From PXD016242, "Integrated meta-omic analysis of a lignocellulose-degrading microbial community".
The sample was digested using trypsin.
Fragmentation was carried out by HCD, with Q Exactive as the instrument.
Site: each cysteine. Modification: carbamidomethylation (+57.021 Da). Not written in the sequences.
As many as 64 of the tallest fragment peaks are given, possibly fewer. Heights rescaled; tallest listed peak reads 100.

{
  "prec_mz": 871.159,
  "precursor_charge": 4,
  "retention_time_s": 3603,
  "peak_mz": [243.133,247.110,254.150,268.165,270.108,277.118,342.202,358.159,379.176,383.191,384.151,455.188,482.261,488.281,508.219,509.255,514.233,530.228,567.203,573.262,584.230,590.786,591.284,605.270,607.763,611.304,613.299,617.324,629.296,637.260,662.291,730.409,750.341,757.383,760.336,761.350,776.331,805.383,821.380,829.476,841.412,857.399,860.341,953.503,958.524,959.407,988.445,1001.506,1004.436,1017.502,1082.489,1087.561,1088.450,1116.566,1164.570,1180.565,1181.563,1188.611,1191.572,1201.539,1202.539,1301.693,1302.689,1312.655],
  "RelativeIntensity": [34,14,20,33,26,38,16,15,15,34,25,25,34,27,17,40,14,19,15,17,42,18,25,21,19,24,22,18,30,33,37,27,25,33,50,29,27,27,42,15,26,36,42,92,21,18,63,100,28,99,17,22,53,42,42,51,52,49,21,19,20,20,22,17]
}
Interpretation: LDPGVEMVM[+15.9949]PGDNAEFEVELIYPVALEEGM[+15.9949]R
How sure: 45%
Runners-up: LDPGVEM[+15.9949]VMPGDNAEFEVELIYPVALEEGM[+15.9949]R 40%
Protein's organism: Coprothermobacter proteolyticus
Precursor neutral mass: 3480.607 Da
Ion assignments (top candidate): 379.176 y3 | 508.219 y4 | 637.260 y5 | 750.341 y6 | 821.380 y7 | 1017.502 y9 | 509.255 y9²⁺ | 1180.565 y10 | 590.786 y10²⁺ | 383.191 b4 | 482.261 b5 | 611.304 b6 | 841.412 b8 | 988.445 b9 | 573.262 y5-CH4SO | 757.383 y7-CH4SO | 953.503 y9-CH4SO | 1116.566 y10-CH4SO | 254.150 int. PGV | 268.165 int. PVA | 270.108 int. DPG | 342.202 int. VEL | 358.159 int. EVE | 384.151 int. PGDN | 455.188 int. PGDNA | 514.233 int. PGVEM | 584.230 int. PGDNAE | 613.299 int. PGVEMV | 591.284 y10²⁺ 13C | 1181.563 y10 13C